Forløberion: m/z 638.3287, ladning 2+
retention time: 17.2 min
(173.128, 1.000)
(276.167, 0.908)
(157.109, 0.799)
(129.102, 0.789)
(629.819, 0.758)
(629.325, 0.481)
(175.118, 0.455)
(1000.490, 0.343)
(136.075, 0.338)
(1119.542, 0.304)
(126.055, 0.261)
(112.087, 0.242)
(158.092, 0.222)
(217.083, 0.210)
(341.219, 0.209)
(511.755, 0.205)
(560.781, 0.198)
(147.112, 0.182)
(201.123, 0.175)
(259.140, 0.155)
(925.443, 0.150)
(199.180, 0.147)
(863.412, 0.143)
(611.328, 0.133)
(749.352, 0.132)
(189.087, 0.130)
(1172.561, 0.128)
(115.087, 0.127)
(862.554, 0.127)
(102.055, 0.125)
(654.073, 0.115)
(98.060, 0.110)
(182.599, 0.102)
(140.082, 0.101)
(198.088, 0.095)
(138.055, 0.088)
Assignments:
175.118 → y1
276.167 → y2
925.443 → y7
511.755 → y8²⁺
1119.542 → y9
611.328 → b5
1000.490 → b8
157.109 → y1-H2O
158.092 → y1-NH3
259.140 → y2-NH3
629.325 → p-H2O²⁺
629.819 → p-NH3²⁺
102.055 → E immonium
112.087 → R-NH3 immonium
136.075 → Y immonium
Peptide candidates:
1) RPPPYPYETR, 99%
Modified residues: none
Theoretical neutral mass: 1274.6408 Da
Precursor mass error: +1.6 ppm
Bonds covered: 6 of 9
Source protein: NADH dehydrogenase [ubiquinone] 1 alpha subcomplex subunit 10, mitochondrial (LOC103517007, A0A1S3DEA4)
Protein positions: 40-49
Species: Diaphorina citri

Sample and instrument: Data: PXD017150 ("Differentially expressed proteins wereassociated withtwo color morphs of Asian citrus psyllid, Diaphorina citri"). Source organism: Diaphorina citri. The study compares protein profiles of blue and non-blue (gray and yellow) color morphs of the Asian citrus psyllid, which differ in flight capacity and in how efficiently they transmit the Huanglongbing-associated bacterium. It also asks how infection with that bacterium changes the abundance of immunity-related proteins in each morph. Whole psyllids cryoground, TCA/acetone precipitation, urea/TEAB resuspension, DTT reduction, MMTS alkylation, trypsin digestion, MCX SPE cleanup; LC-MS/MS on a Q Exactive. The proteins had been digested by trypsin. Tandem mass spectra were obtained on Q Exactive.